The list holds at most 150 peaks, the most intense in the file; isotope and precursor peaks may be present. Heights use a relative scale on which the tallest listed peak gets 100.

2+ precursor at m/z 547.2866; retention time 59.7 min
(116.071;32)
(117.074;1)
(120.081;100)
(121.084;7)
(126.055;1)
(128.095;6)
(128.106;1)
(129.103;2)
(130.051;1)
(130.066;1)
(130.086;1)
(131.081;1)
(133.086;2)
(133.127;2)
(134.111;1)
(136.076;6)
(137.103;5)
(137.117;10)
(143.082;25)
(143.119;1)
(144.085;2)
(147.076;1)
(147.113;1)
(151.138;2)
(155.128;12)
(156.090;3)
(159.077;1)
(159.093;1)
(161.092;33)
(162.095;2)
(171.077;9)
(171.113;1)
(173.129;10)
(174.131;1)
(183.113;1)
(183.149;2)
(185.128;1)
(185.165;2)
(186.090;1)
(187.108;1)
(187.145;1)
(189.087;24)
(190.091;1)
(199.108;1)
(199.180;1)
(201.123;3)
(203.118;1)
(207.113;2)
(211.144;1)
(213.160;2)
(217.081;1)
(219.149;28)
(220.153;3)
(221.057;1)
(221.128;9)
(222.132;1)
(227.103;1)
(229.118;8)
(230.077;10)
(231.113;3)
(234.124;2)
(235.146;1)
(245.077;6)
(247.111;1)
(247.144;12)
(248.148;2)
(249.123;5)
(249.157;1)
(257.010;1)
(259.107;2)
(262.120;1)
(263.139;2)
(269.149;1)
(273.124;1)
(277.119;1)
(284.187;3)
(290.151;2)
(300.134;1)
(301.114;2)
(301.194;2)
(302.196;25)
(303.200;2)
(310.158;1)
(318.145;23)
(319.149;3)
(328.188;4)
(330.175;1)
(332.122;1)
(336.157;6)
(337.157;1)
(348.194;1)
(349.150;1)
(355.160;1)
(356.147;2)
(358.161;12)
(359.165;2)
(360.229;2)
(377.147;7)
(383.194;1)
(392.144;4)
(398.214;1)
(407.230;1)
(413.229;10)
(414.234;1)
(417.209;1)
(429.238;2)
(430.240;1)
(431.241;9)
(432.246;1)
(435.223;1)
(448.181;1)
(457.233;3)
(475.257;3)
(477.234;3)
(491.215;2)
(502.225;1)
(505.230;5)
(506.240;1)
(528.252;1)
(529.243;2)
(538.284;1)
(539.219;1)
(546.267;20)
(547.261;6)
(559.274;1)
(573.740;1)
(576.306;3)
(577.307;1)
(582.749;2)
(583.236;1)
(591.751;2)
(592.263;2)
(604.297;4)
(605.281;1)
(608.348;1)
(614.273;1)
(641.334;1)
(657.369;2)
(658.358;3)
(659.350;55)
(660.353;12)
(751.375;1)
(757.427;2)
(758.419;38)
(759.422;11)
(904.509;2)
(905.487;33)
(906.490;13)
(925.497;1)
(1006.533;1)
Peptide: STFVLDEFK[+8.0142]
Est. probability: 99%
PTMs: a heavy SILAC label on K9
Formula: C45[13C]6H76N8[15N]2O16
Monoisotopic mass: 1092.5583 Da
Explained intensity: 71%
Protein match: Elongation factor 1-gamma (EEF1G, P26641)
Taxon: Homo sapiens
Residues whose order the peaks leave open: L5-D6
Ions assigned:
* 155.13 = y1
* 302.20 = y2
* 431.24 = y3
* 659.35 = y5
* 330.18 = y5++
* 758.42 = y6
* 905.49 = y7
* 1006.53 = y8
* 189.09 = b2
* 336.16 = b3
* 435.22 = b4
* 137.12 = y1-H2O
* 284.19 = y2-H2O
* 413.23 = y3-H2O
* 528.25 = y4-H2O
* 529.24 = y4-NH3
* 641.33 = y5-H2O
* 171.08 = b2-H2O
* 318.15 = b3-H2O
* 161.09 = a2
* 407.23 = a4
* 538.28 = precursor-H2O++
* 185.17 = VL-CO internal
* 201.12 = LD-CO internal
* 213.16 = VL internal
* 217.08 = DE-CO internal
* 219.15 = FV-CO internal
* 221.13 = TF-CO internal
* 229.12 = LD internal
* 231.11 = TF-H2O internal
* 245.08 = DE internal
* 247.14 = FV internal
* 249.12 = TF internal
* 259.11 = EF-H2O internal
* 277.12 = EF internal
* 328.19 = VLD internal
* 348.19 = TFV internal
* 358.16 = LDE internal
* 360.23 = FVL internal
* 392.14 = DEF internal
* 457.23 = VLDE internal
* 475.26 = FVLD internal
* 505.23 = LDEF internal
* 120.08 = immonium F
* 121.08 = immonium F iso1
* 162.10 = a2 iso1
* 190.09 = b2 iso1
* 220.15 = FV-CO internal iso1
* 222.13 = TF-CO internal iso1
* 248.15 = FV internal iso1
* 303.20 = y2 iso1
* 319.15 = b3-H2O iso1
* 337.16 = b3 iso1
* 359.17 = LDE internal iso1
* 414.23 = y3-H2O iso1
* 432.25 = y3 iso1
* 660.35 = y5 iso1
* 759.42 = y6 iso1
* 906.49 = y7 iso1

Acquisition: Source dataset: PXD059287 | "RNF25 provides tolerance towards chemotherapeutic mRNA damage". The sample comes from Homo sapiens. Experimental condition: strain: HAP1; material: cells; dose: 5 µM; time: 4 hours; extract: diGly (ubiquitin remnant) peptide enrichment. Peptides were produced with trypsin as the protease. For these measurements the instrument was Q Exactive Plus and fragmentation was done by HCD.